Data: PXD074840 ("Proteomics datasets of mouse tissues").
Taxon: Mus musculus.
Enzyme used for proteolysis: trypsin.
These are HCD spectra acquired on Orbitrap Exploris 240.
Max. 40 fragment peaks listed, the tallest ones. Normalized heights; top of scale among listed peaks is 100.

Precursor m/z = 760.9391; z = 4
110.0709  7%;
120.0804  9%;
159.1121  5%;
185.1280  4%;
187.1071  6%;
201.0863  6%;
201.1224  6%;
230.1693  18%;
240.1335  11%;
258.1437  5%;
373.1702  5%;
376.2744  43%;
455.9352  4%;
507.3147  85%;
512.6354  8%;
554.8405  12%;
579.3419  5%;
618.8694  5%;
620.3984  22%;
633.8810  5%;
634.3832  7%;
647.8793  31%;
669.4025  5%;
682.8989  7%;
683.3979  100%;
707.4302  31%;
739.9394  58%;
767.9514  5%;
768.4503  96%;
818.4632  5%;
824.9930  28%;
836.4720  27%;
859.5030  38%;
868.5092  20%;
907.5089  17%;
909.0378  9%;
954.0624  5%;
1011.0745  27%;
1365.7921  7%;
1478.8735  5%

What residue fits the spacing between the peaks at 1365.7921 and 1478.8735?
gap=113.0814; residue=leucine or isoleucine (L/I); residue mass=113.0841

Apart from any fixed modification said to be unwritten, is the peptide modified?
Affirmative: a TMT 6/10/11-plex tag on the N-terminus, a TMT 6/10/11-plex tag on K2 and a TMT 6/10/11-plex tag on K22.

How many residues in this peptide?
The peptide is 22 residues long.

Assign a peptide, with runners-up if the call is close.
1) (tmt)-LK(tmt)GYTSWAIGLSVADLAESIMK(tmt) (secure, 99%)

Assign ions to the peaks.
376.2744: y_1
507.3147: y_2
620.3984: y_3
707.4302: y_4
836.4720: y_5
907.5089: y_6
554.8405: b_6(2+)
647.8793: b_7(2+)
1365.7921: b_8
683.3979: b_8(2+)
1478.8735: b_9
739.9394: b_9(2+)
768.4503: b_10(2+)
824.9930: b_11(2+)
868.5092: b_12(2+)
1011.0745: b_15(2+)
818.4632: y_5-H2O
859.5030: b_12-H2O(2+)
909.0378: b_13-H2O(2+)
159.1121: int. SV-CO
185.1280: int. AI
187.1071: int. SV
201.0863: int. AE
201.1224: int. LS
240.1335: int. GLS-H2O
258.1437: int. GLS
373.1702: int. SVAD
230.1693: tag ion

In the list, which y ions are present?
y1, y2, y3, y4, y5 and y6.

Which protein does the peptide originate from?
L-lactate dehydrogenase A chain (Ldha, P06151), residues 244 to 265.